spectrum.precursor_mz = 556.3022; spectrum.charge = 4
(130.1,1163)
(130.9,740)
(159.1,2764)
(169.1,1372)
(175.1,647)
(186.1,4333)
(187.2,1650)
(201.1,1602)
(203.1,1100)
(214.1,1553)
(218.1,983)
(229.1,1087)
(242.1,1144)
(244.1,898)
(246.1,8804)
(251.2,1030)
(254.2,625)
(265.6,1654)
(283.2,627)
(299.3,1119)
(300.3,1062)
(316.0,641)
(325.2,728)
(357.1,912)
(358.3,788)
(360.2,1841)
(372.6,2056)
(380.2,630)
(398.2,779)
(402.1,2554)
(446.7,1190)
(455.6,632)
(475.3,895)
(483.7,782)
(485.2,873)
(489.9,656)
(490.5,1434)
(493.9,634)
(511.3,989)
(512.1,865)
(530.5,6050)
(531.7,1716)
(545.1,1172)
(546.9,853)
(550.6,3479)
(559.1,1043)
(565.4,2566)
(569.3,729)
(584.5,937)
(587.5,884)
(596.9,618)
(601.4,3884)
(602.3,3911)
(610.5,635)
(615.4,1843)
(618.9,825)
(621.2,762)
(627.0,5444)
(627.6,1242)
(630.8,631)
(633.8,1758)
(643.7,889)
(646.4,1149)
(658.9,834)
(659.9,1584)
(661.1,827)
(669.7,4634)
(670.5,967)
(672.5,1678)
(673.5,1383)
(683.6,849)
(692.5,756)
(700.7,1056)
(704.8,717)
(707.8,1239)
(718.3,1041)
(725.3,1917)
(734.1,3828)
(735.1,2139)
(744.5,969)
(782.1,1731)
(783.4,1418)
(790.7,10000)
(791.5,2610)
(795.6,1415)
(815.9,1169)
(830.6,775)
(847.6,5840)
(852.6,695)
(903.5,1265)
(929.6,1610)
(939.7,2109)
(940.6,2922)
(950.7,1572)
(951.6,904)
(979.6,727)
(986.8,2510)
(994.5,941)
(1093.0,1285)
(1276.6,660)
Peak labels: y3 at 360.2; y5 at 530.5; y6 at 601.4; y7 at 672.5; y9 at 929.6; y11++ at 550.6; y13++ at 669.7; y14++ at 734.1; y14+++ at 489.9; y15++ at 790.7; y18++ at 939.7; y18+++ at 627.0; b2 at 246.1; b4 at 402.1; y6-NH3 at 584.5; b2-NH3 at 229.1; a2 at 218.1; y12++ or b11++ at 618.9; y10 or b9 at 986.8; W immonium at 159.1; y5 iso1 at 531.7
First choice: MNVGQILETHLGWAAAGLGRK
Conf.: 0.99
Modifications: none | Chemical formula: C98H160N30O27S | Cleavages seen: 12 of 20 | From protein: DNA-directed RNA polymerase subunit beta (rpoB, A9W8N8) | Species: Methylorubrum extorquens | Measured neutral mass: 2221.180 Da

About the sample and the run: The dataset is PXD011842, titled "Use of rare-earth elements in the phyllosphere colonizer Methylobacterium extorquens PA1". The sample is from Methylorubrum extorquens PA1. Recorded for this sample: strain: PA1; material: bacterial cells. Digestion of the proteins employed trypsin. These are HCD spectra acquired on Orbitrap Fusion. Fragment m/z values are accurate only to about 0.5.